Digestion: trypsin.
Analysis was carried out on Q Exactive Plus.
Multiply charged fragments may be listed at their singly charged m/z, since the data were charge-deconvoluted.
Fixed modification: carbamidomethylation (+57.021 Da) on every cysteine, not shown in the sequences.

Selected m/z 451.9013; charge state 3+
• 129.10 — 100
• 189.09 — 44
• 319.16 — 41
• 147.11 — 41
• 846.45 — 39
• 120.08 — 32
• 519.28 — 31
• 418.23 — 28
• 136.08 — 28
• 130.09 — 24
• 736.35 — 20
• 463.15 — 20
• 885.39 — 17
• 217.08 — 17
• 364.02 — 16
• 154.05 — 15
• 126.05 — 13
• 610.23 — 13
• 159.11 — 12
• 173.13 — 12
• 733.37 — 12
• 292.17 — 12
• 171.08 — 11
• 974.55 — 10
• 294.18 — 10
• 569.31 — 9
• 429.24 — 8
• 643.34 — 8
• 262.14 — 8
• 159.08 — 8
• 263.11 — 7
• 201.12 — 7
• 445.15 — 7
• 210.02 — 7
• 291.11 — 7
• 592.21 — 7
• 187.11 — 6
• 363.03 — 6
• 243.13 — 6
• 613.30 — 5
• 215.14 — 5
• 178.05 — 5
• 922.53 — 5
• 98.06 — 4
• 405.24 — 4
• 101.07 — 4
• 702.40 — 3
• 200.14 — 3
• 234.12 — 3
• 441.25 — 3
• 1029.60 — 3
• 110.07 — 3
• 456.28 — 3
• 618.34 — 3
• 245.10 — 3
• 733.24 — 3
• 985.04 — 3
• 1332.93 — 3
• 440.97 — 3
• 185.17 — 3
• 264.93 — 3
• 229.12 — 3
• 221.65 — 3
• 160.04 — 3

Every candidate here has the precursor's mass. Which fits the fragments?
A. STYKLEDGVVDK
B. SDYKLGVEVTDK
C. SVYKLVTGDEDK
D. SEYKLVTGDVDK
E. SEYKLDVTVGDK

Answer E: SEYKLDVTVGDK. Ion types: b and y; matched: 3 for A, 2 for B, 3 for C, 7 for D and 12 for E.

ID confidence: high, 99%
Explained peaks:
m/z 129.10: y1-H2O
m/z 130.09: y1-NH3
m/z 136.08: imm. Y
m/z 147.11: y1
m/z 173.13: int. VT-CO
m/z 189.09: a2
m/z 201.12: int. VT
m/z 217.08: b2
m/z 229.12: int. LD
m/z 262.14: y2
m/z 292.17: int. YK
m/z 319.16: y3
m/z 418.23: y4
m/z 456.28: int. KLDV
m/z 519.28: y5
m/z 569.31: y10(2+)
m/z 618.34: y6
m/z 733.37: y7
m/z 736.35: b6
m/z 846.45: y8
m/z 974.55: y9